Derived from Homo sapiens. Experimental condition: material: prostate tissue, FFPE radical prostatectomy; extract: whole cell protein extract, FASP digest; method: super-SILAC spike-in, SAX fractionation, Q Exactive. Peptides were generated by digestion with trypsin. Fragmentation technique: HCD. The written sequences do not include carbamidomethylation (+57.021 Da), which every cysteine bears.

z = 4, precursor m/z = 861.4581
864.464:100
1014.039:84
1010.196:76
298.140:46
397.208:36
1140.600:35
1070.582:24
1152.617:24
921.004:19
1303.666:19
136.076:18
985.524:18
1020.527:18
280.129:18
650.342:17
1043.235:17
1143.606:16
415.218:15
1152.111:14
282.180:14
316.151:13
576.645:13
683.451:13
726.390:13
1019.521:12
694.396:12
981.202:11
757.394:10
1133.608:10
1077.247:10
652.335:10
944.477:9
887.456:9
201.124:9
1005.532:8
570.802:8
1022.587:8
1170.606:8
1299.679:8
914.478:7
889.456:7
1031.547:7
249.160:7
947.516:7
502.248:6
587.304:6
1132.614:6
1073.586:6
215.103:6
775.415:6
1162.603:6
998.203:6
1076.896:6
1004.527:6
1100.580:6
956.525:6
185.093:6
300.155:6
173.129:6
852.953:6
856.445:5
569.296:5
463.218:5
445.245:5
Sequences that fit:
  (ac)-ATTVSTQRGPVYIGELPQDFLRITPTQQQR - very strong
PTMs: acetylation on the N-terminus; Elemental formula: C151H244N44O48; Monoisotopic mass: 3441.8005 Da; Error: +0.8 ppm; From protein: Toll-interacting protein (TOLLIP, Q9H0E2); Location: 2-31; Organism: Homo sapiens; Observed mass: 3441.803 Da
Assignments: imm. Y = 136.076 | int. TV-CO = 173.129 | int. TV = 201.124 | b_2 = 215.103 | b_3-H2O = 298.140 | int. IGE = 300.155 | b_3 = 316.151 | b_4-H2O = 397.208 | b_4 = 415.218 | int. YIGE = 463.218 | b_5 = 502.248 | b_11 2+ = 570.802 | y_14 3+ = 576.645 | b_12 2+ = 652.335 | y_11 2+ = 694.396 | y_6 = 757.394 | y_14 2+ = 864.464 | b_8 = 887.456 | y_15 2+ = 921.004 | b_9 = 944.477 | y_24 3+ = 947.516 | y_25 3+ = 981.202 | y_16 2+ = 985.524 | y_17-NH3 2+ = 1005.532 | y_26 3+ = 1010.196 | y_17 2+ = 1014.039 | b_19-H2O 2+ = 1019.521 | y_27 3+ = 1043.235 | y_18 2+ = 1070.582 | y_28 3+ = 1076.896 | b_11 = 1140.600 | y_19-NH3 2+ = 1143.606 | y_19 2+ = 1152.111 | y_19 2+ isotope = 1152.617 | b_12 = 1303.666